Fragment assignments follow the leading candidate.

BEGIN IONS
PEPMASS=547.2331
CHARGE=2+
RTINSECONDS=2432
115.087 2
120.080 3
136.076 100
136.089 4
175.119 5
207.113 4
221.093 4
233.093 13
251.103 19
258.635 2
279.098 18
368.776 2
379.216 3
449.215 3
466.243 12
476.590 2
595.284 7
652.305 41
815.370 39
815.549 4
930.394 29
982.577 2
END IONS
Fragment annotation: y(1) = 175.119; y(4) = 466.243; y(5) = 595.284; y(6) = 652.305; y(7) = 815.370; y(8) = 930.394; b(2) = 279.098; y(4)-17 = 449.215; a(2) = 251.103; int(YG) = 221.093; imm. F = 120.080; imm. Y = 136.076
Suggested sequence: YDYGESGFR, probability 0.99
Mods: none
Chemical formula: C49H64N12O17
Precursor mass error: +0.4 ppm
Matched intensity: 88%
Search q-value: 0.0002
Source protein: Filaggrin (FLG, P20930)
Position in protein: 3984-3992
Organism: Homo sapiens
Neutral mass: 1092.452 Da
Peptide ends: one end was not made by the enzyme
Stretches of unproven order: S6-F8

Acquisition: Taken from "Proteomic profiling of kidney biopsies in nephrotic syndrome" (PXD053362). The sample comes from Homo sapiens. Sample conditions: material: laser-microdissected kidney biopsy tissue (FFPE); clinical group: idiopathic nephrotic syndrome. The protease here was trypsin. Mass spectrometer Orbitrap Exploris 480, fragmentation HCD.